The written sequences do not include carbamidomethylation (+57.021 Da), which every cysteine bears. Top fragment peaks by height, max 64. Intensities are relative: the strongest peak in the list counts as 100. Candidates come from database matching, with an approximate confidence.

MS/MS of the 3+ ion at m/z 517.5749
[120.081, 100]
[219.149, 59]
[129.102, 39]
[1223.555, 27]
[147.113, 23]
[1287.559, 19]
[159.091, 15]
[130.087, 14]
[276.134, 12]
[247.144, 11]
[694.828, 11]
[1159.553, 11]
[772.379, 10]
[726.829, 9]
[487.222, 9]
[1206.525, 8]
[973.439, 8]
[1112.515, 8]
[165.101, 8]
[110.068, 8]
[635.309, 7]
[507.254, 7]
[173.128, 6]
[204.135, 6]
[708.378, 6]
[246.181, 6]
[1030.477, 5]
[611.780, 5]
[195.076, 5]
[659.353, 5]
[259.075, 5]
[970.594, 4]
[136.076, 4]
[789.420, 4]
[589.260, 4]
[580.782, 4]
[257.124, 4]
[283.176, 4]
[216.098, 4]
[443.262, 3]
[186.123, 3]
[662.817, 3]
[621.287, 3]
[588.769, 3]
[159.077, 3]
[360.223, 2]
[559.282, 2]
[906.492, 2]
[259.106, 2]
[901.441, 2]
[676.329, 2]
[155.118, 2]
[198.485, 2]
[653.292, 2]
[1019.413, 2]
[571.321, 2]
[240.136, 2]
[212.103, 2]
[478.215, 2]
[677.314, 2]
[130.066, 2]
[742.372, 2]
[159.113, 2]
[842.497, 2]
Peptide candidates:
1. VFQM(+15.99)EQHQM(+15.99)NVK [99%]
Mods: oxidation on M4 and oxidation on M9
Molecular formula: C65H103N19O21S2
Monoisotopic mass: 1549.7017 Da
Precursor mass error: +0.7 ppm
Cleavages seen: 8 of 11
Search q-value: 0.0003
Source protein: Transcriptional repressor Tup1 N-terminal domain-containing protein (SMACR_07111, A0A8S8ZQ94)
Residues: 59-70
Species: Sordaria macrospora
Observed mass: 1549.703 Da
Peaks accounted for: 120.081: immonium F | 219.149: a2 | 129.102: y1-H2O | 147.113: y1 | 1287.559: y10-NH3 | 130.087: y1-NH3 | 276.134: internal FQ | 247.144: b2 | 772.379: y6 | 1112.515: y9-CH4SO | 110.068: immonium H | 635.309: y5 | 507.254: y4 | 708.378: y6-CH4SO | 246.181: y2 | 443.262: y4-CH4SO | 588.769: y9++ | 360.223: y3 | 571.321: y5-CH4SO

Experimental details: Material from Sordaria macrospora was analysed. Conditions of this sample: strain: R19027 (wild type); genotype: wild type; genome: PRJNA391581; material: mycelium; time: 7 days; medium: BMM liquid medium; method: trypsin digestion, pH 8. Digestion: trypsin.